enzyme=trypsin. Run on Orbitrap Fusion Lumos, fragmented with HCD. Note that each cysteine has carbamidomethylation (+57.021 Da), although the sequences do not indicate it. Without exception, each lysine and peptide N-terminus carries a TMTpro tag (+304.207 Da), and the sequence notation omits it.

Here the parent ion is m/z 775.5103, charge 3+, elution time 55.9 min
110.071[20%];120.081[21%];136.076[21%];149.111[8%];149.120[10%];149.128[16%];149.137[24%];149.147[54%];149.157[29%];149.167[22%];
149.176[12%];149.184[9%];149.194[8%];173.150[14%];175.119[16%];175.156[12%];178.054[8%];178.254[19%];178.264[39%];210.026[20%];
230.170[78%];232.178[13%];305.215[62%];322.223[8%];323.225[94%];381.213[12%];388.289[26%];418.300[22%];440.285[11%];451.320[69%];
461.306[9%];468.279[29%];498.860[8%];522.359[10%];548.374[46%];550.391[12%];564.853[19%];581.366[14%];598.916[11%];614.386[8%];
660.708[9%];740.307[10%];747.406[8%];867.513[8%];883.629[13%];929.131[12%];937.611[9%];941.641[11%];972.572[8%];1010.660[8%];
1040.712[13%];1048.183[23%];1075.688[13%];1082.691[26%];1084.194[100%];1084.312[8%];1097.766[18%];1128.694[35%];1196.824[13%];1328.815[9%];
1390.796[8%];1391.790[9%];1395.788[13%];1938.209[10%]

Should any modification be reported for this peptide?
No.

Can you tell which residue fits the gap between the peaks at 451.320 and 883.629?
Subtraction gives 432.309, which matches the residue mass of lysine (K) with a TMTpro tag (432.302).

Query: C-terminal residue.
Lysine, K.

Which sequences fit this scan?
YLKDVTLKK 99%

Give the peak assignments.
imm Y at 136.076 | whole tag at 305.215 | a1 at 440.285 | y1 at 451.320 | b1 at 468.279 | y3(2+) at 498.860 | b4(2+) at 564.853 | b2 at 581.366 | y5(2+) at 598.916 | b5(2+) at 614.386 | y2 at 883.629 | y8(2+) at 929.131 | b8(2+) at 937.611 | y4 at 1097.766 | b4 at 1128.694 | y5 at 1196.824 | b6 at 1328.815